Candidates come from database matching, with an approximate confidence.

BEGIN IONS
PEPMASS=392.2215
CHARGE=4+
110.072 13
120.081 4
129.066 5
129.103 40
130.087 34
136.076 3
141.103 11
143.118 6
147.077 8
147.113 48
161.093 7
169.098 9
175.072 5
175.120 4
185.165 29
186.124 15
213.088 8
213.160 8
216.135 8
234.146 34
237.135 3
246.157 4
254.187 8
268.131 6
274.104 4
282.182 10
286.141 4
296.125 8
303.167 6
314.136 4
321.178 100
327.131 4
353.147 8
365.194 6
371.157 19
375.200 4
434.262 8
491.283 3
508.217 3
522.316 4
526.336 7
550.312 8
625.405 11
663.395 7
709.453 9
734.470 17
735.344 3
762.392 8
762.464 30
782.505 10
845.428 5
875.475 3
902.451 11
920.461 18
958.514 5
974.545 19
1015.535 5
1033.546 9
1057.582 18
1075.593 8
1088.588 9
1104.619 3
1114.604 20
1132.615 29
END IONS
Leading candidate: (+57.02)-VLKQVHPDTGISSK
Posterior probability: 0.55
Runners-up: VLK(+57.02)QVHPDTGISSK, 0.20
Neutral mass: 1564.857 Da
Explained peaks (top candidate):
* 110.072 = imm(H)
* 129.103 = a1
* 130.087 = y1-NH3
* 147.077 = internal-SS-CO
* 147.113 = y1
* 161.093 = y3²⁺
* 175.072 = internal-SS
* 213.088 = internal-PD
* 216.135 = y2-H2O
* 234.146 = y2
* 237.135 = internal-VH
* 274.104 = internal-DTG
* 296.125 = internal-PDT-H2O
* 303.167 = y3-H2O
* 314.136 = internal-PDT
* 321.178 = y3
* 365.194 = internal-QVH
* 371.157 = internal-PDTG
* 434.262 = y4
* 491.283 = y5
* 526.336 = b4
* 625.405 = b5
* 734.470 = a6
* 762.464 = b6
* 974.545 = b8
* 1057.582 = b9-H2O
* 1075.593 = b9
* 1104.619 = a10
* 1114.604 = b10-H2O
* 1132.615 = b10

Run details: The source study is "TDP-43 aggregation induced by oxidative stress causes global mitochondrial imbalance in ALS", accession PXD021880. Organism(s): Mus musculus. Digestion was done with trypsin. Measurements were performed with Q Exactive HF as the instrument. Fragment peaks have been charge-reduced to 1+ wherever their charge could be determined.